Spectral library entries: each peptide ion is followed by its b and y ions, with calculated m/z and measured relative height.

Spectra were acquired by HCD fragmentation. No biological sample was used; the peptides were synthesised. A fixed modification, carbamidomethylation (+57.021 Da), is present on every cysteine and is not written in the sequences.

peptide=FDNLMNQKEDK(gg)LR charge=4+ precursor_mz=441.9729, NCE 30
175.119 <35%> <y1>
263.103 <53%> <b2>
265.674 <3%> <y3++>
288.203 <35%> <y2>
377.146 <100%> <b3>
425.887 <3%> <y9+++>
451.756 <31%> <y6++>
490.230 <41%> <b4>
515.786 <21%> <y7++>
530.341 <25%> <y3>
572.807 <87%> <y8++>
621.270 <3%> <b5>
638.327 <65%> <y9++>
645.368 <31%> <y4>
694.869 <33%> <y10++>
774.410 <49%> <y5>
902.505 <25%> <y6>
1030.564 <5%> <y7>

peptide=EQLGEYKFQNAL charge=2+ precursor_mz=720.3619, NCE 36
132.102 <22%> <y1>
203.139 <17%> <y2>
258.108 <100%> <b2>
317.182 <7%> <y3>
371.193 <6%> <b3>
428.214 <9%> <b4>
445.241 <3%> <y4>
557.257 <6%> <b5>
592.309 <6%> <y5>
619.296 <3%> <b10++>
720.404 <33%> <y6>
848.415 <4%> <b7>
883.467 <12%> <y7>
995.483 <9%> <b8>
1012.510 <3%> <y8>
1069.531 <10%> <y9>
1182.615 <6%> <y10>

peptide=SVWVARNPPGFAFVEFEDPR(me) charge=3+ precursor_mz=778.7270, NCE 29
187.108 <5%> <b2>
286.187 <100%> <y2>
373.187 <13%> <b3>
401.214 <7%> <y3>
530.257 <6%> <y4>
606.320 <7%> <b11++>
641.838 <26%> <b12++>
677.325 <35%> <y5>
715.372 <21%> <b13++>
806.368 <58%> <y6>
813.437 <27%> <b7>
905.436 <31%> <y7>
910.489 <5%> <b8>
931.963 <15%> <y16++>
981.497 <5%> <y17++>
1052.505 <17%> <y8>
1064.564 <6%> <b10>
1074.537 <37%> <y18++>
1123.542 <15%> <y9>
1282.669 <22%> <b12>
1429.738 <8%> <b13>

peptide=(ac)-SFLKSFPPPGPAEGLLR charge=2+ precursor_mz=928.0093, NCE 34
175.119 <3%> <y1>
277.118 <16%> <b2>
390.202 <18%> <b3>
455.261 <2%> <y9++>
458.309 <6%> <y4>
503.788 <6%> <y10++>
518.297 <2%> <b4>
552.314 <9%> <y11++>
605.329 <14%> <b5>
733.412 <4%> <y14++>
752.398 <6%> <b6>
755.441 <2%> <y7>
812.462 <2%> <y8>
909.515 <9%> <y9>
1006.568 <19%> <y10>
1103.621 <100%> <y11>
1250.689 <12%> <y12>
1337.721 <23%> <y13>
1465.816 <4%> <y14>

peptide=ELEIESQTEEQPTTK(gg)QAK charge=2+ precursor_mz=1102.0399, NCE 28
218.150 <4%> <y2>
243.134 <15%> <b2>
346.208 <11%> <y3>
372.177 <39%> <b3>
485.261 <11%> <b4>
588.346 <12%> <y4>
614.303 <13%> <b5>
689.394 <10%> <y5>
701.335 <4%> <b6>
790.442 <5%> <y6>
795.392 <8%> <y13++>
829.394 <8%> <b7>
859.913 <6%> <y14++>
887.495 <100%> <y7>
916.455 <11%> <y15++>
930.441 <9%> <b8>
980.977 <10%> <y16++>
1015.553 <22%> <y8>
1059.484 <6%> <b9>
1144.596 <28%> <y9>
1188.527 <8%> <b10>
1273.638 <27%> <y10>
1316.585 <13%> <b11>
1374.686 <42%> <y11>
1502.745 <12%> <y12>
1589.777 <29%> <y13>
1718.819 <12%> <y14>

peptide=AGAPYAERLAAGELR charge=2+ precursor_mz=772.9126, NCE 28
175.119 <33%> <y1>
288.203 <100%> <y2>
443.267 <17%> <y8++>
1257.622 <50%> <b13>

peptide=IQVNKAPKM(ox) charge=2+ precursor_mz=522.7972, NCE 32
166.053 <43%> <y1>
242.150 <93%> <b2>
294.148 <14%> <y2>
341.218 <9%> <b3>
352.692 <6%> <y6++>
391.201 <94%> <y3>
402.226 <5%> <y7++>
462.238 <33%> <y4>
466.255 <35%> <y8++>
590.333 <13%> <y5>
654.393 <20%> <b6>
704.376 <41%> <y6>
803.444 <100%> <y7>
931.503 <10%> <y8>